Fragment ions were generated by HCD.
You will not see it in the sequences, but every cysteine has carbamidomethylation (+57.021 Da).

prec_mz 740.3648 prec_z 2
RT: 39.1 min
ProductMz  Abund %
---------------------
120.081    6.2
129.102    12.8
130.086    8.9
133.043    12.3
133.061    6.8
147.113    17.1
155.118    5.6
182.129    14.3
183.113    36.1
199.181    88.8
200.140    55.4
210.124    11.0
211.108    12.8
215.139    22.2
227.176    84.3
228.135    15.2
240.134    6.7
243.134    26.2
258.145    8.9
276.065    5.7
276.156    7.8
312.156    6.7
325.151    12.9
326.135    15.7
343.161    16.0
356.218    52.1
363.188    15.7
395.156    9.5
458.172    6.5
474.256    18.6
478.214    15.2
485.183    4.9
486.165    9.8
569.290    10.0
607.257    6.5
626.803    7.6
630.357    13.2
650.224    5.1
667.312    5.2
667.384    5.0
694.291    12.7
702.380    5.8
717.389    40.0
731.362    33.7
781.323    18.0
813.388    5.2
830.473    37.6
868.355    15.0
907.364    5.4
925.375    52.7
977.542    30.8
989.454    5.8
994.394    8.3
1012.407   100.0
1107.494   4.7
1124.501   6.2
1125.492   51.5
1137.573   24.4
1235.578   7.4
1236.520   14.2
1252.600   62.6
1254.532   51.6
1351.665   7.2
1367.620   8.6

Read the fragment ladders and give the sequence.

The neutral mass calculated from the precursor m/z 740.3648 and charge 2+ is 1478.715 Da.

y ions read from the C-terminal end; the starting point is water plus a proton (19.018):
y1 147.113: +128.095 = K
y2 276.156: +129.043 = E
y4 474.256: +198.100 = possibly P + T (order not shown)
y5 630.357: +156.101 = R
y6 717.389: +87.032 = S
y7 830.473: +113.084 = L/I
y8 977.542: +147.069 = F
y9 1137.573: +160.031 = C(+57.02)
y10 1252.600: +115.027 = D
y11 1351.665: +99.065 = V
From the last y ion to the whole peptide (MH+): 128.06 = Q

b-ion ladder, read starting at the N-terminus, from a single proton (1.007):
b2 228.135: +227.128 = possibly A + R, or L/I + N, or Q + V (order not shown)
b3 343.161: +115.026 = D

So far the sequence reads QVDCFLSR(198.100 Da)EK, with masses in place of the unread parts. Leu and Ile weigh the same, so both are written L.

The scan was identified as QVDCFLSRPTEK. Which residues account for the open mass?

198.100 Da is PT, whose residues add up to 198.100.
Total: 1478.719 Da calculated, 1478.715 Da from the precursor.

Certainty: 0.99
Peak assignments:
147.113  y(1)
276.156  y(2)
474.256  y(4)
630.357  y(5)
717.389  y(6)
830.473  y(7)
977.542  y(8)
1137.573  y(9)
569.290  y(9) 2+
1252.600  y(10)
626.803  y(10) 2+
1351.665  y(11)
228.135  b(2)
343.161  b(3)
667.312  b(11) 2+
129.102  y(1)-H2O
130.086  y(1)-NH3
258.145  y(2)-H2O
1235.578  y(10)-NH3
210.124  b(2)-H2O
211.108  b(2)-NH3
325.151  b(3)-H2O
326.135  b(3)-NH3
485.183  b(4)-H2O
486.165  b(4)-NH3
989.454  b(8)-NH3
200.140  a(2)
731.362  prec-H2O 2+
120.081  imm. F
133.043  imm. C(cam)